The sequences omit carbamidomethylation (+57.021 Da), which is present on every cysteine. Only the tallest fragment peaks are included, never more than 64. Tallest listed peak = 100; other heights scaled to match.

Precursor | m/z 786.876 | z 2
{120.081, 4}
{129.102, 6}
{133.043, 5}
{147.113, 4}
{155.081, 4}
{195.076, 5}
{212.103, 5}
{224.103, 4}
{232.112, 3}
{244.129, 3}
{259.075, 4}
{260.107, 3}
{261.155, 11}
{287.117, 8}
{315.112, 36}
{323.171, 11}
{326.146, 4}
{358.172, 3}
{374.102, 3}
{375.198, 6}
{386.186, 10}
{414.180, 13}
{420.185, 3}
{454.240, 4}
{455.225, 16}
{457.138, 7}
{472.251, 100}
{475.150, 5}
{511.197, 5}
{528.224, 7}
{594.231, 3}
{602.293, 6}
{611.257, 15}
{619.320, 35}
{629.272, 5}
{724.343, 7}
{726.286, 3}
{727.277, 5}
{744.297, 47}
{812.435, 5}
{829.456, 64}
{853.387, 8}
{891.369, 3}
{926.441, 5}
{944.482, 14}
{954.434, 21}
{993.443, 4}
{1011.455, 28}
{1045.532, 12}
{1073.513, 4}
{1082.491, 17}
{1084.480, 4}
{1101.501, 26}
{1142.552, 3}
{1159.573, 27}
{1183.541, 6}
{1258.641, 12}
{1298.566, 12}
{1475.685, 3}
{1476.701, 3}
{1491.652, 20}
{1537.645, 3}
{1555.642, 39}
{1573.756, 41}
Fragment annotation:
y1 +K	147.11
y2 +N	261.16
y3 +N	375.20
y4 +P	472.25
y5 +F	619.32
y7 +PI	829.46
y8 +D	944.48
y9 +T	1045.53
y10 +N	1159.57
y11 +V	1258.64
y13 +GC	1475.69
b2 +PG	155.08
b3 +C	315.11
b4 +V	414.18
b5 +N	528.22
b6 +T	629.27
b7 +D	744.30
b9 +PI	954.43
b10 +F	1101.50
y1-18	129.10
y2-17	244.13
y3-17	358.17
y4-18	454.24
y4-17	455.23
y5-17	602.29
y7-17	812.44
y10-17	1142.55
b5-17	511.20
b6-18	611.26
b7-18	726.29
b7-17	727.28
b10-17	1084.48
a3	287.12
a4	386.19
a9	926.44
a10	1073.51
internal PN	212.10
internal CV-28	232.11
internal CV	260.11
internal PNN	326.15
F immonium	120.08
C(cam) immonium	133.04
y13 isotope	1476.70
Best candidate: PGCVNTDPIFPNNK
Chance of being right: 99%
Formula: C68H105N19O22S
Theoretical neutral mass: 1571.7402 Da
Backbone bonds with an ion: 12 of 13
Measured neutral mass: 1571.737 Da
Order taken from the database: P8-I9

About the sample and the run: Organism of origin: Nicotiana benthamiana. Sample details: material: leaf nuclear fractions and isolated Cajal bodies; extract: fluorescence-activated sorted nuclei and particles, crosslink reversed; method: label-free, Orbitrap Exploris 480, top20 HCD; pooled peak list. Digestion enzyme: trypsin. Fragment m/z values are singly charged equivalents where a charge could be assigned, and as recorded otherwise.